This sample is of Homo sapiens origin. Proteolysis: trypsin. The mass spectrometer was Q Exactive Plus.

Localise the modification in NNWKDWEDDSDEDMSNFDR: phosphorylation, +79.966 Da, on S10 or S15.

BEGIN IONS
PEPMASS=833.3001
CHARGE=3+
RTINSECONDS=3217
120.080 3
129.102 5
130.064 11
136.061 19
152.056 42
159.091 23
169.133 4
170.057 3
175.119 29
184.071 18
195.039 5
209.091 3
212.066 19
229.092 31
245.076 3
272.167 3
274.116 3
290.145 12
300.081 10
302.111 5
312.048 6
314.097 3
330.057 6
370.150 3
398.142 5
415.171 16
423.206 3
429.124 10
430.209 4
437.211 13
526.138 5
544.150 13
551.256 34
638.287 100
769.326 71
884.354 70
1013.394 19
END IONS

Ion evidence (y5 at 638.287, y6 at 769.326 and y7 at 884.354) fits S10, not S15. The site is S10, and the peptide is written NNWKDWEDDS[+79.9663]DEDMSNFDR.

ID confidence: confident
Assignments:
m/z 120.08: imm. F
m/z 159.09: imm. W
m/z 175.12: y1
m/z 212.07: b2-NH3
m/z 229.09: b2
m/z 245.08: internal-ED
m/z 274.12: internal-DW-CO
m/z 290.15: y2
m/z 302.11: internal-DW
m/z 398.14: b3-NH3
m/z 415.17: b3
m/z 430.21: internal-WKD
m/z 437.21: y3
m/z 551.26: y4
m/z 638.29: y5
m/z 769.33: y6
m/z 884.35: y7
m/z 1013.39: y8